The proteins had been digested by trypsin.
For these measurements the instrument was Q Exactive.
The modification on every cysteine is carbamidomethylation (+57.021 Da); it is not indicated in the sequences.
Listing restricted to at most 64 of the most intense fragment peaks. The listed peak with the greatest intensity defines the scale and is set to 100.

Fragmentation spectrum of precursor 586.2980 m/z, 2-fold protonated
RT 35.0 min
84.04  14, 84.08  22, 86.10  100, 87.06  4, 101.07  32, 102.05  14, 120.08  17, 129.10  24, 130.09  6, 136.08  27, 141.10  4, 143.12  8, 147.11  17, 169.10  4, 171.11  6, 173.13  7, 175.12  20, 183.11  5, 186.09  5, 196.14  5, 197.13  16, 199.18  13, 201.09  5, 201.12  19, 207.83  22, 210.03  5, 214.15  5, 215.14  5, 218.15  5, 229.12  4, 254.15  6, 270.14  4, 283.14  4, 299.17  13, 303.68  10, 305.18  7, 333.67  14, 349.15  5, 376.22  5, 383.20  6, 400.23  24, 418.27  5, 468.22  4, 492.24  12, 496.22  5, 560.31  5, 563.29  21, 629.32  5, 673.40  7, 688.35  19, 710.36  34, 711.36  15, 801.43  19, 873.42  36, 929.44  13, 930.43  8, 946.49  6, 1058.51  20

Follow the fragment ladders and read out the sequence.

A precursor at m/z 586.2980 with charge 2+ means a neutral mass of 1170.581 Da.

From a start of water plus a proton (19.018), the y ions read from the C-terminal end:
y1 175.12: +156.10 = R
y3 400.23: +225.11 = a gap that may be P + Q (this step gives no order)
y4 563.29: +163.06 = Y
y5 710.36: +147.07 = F
y6 873.42: +163.06 = Y
y8 1058.51: +185.09 = a gap that may be A + N, or G + Q (this step gives no order)
Subtracting the last y ion from MH+: 113.08 = L/I

b-ion ladder, read starting at the N-terminus, from a single proton (1.007):
b2 171.11: +170.10 = a gap that may be A + V, or G + L/I (this step gives no order)
b3 299.17: +128.06 = Q

Across the two ladders, b 171.11 to the complement of y 1058.51: 57.02 = G

From these steps alone: LGQYFY[225.11 Da]R. Read L as L or I.

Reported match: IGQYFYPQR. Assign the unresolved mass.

225.11: PQ, 225.111 by calculation
The peptide's calculated mass is 1170.582 Da.

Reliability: confident, 99%
Assigned peaks: Imm-Q-NH3 (84.04) | Imm-L/I (86.10) | Imm-Q (101.07) | Imm-F (120.08) | Imm-Y (136.08) | a2 (143.12) | b2 (171.11) | y1 (175.12) | internal-GQ (186.09) | b3 (299.17) | internal-GQY (349.15) | y3-NH3 (383.20) | y3 (400.23) | internal-GQYF (496.22) | y4 (563.29) | y5 (710.36) | y6 (873.42) | y8 (1058.51)